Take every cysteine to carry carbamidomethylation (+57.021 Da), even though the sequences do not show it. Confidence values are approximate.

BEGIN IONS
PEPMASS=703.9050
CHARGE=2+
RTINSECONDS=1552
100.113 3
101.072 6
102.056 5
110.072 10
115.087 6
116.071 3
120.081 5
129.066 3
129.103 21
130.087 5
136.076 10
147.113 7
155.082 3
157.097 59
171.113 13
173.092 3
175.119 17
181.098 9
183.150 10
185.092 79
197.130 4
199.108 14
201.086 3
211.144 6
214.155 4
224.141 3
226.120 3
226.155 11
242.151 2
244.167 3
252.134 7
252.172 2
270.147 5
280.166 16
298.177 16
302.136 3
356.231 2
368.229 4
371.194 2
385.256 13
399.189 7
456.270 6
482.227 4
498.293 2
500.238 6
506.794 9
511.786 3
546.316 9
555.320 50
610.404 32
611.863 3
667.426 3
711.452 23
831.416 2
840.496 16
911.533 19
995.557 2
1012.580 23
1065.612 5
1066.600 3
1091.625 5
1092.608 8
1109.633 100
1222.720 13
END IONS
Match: SPLPTAETPKPLR [0.99]
Modifications: none
Monoisotopic mass: 1405.7929 Da
Precursor error: +1.8 ppm
Share of listed intensity explained: 84%
Backbone bonds with an ion: 9 of 12
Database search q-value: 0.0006
Protein: Hypoxia-inducible factor 1-alpha (HIF1A, Q16665)
Species: Homo sapiens
Peptide ends: one end was not made by the enzyme
Residues the ladder does not order: S1-P2, P9-K10, P11-L12
Fragment annotation:
102.056,imm. E
155.082,internal-TA-H2O
157.097,a2
171.113,internal-PT-CO
173.092,internal-TA
175.119,y1
181.098,internal-PT-H2O
183.150,internal-PL-CO
185.092,b2
199.108,internal-PT
201.086,internal-AE
211.144,internal-PL
226.155,internal-PK
252.134,internal-PTA-H2O
270.147,internal-PTA
280.166,b3-H2O
298.177,b3
302.136,internal-TAE
356.231,y6(2+)
368.229,y3-NH3
385.256,y3
399.189,internal-PTAE
456.270,y8(2+)
500.238,internal-PTAET
506.794,y9(2+)
511.786,b10(2+)
546.316,y10-H2O(2+)
555.320,y10(2+)
610.404,y5
611.863,y11(2+)
711.452,y6
840.496,y7
911.533,y8
995.557,y9-NH3
1012.580,y9
1091.625,y10-H2O
1092.608,y10-NH3
1109.633,y10
1222.720,y11

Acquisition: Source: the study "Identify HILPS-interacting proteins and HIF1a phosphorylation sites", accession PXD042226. Organism of origin: Homo sapiens. Experimental condition: material: in vitro kinase reaction (recombinant GST-HIF1a); treatment: kinase: PLK1 T210D (active). Digestion enzyme: trypsin. Spectra from Q Exactive, fragmentation method HCD.